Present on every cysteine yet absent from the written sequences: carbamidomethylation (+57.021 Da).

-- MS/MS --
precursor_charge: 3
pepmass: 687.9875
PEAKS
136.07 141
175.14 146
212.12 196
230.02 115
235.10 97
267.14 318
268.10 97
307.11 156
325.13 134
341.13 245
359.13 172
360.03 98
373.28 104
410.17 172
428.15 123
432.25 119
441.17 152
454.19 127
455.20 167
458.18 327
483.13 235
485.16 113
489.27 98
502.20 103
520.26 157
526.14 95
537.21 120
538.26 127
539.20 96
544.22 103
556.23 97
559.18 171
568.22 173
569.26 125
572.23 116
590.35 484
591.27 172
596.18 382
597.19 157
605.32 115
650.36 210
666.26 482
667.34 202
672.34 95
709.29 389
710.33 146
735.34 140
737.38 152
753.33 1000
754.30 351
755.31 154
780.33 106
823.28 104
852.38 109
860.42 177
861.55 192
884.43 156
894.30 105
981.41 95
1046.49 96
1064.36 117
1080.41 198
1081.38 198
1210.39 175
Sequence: DDDHLIGGTGNDVYTINSR, 0.99
Mods: none | Elemental formula: C85H132N26O34 | Theoretical neutral mass: 2060.9399 Da | Precursor error: +0.4 ppm | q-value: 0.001 | Precursor neutral mass: 2060.941 Da | Stretches of unproven order: D1-H4, T9-G10, N11-D12, I16-S18
Explained peaks: immonium Y at 136.07; y1 at 175.14; y3-NH3 at 359.13; b4 at 483.13; y4 at 489.27; a5 at 568.22; y5-H2O at 572.23; y5 at 590.35; y5 13C at 591.27; b5 at 596.18; b5 13C at 597.19; b6 at 709.29; b6 13C at 710.33; y6-H2O at 735.34; y6 at 753.33; y6 13C at 754.30; b8 at 823.28; y7 at 852.38; b10 at 981.41; y9 at 1081.38; b12 at 1210.39

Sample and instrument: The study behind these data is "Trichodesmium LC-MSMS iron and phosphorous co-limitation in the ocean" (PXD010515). Sample from Trichodesmium erythraeum IMS101. The sample: strain: IMS101. Digestion: trypsin. Spectra were acquired on Orbitrap Fusion. Fragments were measured at unit resolution, so match them within 0.5 m/z.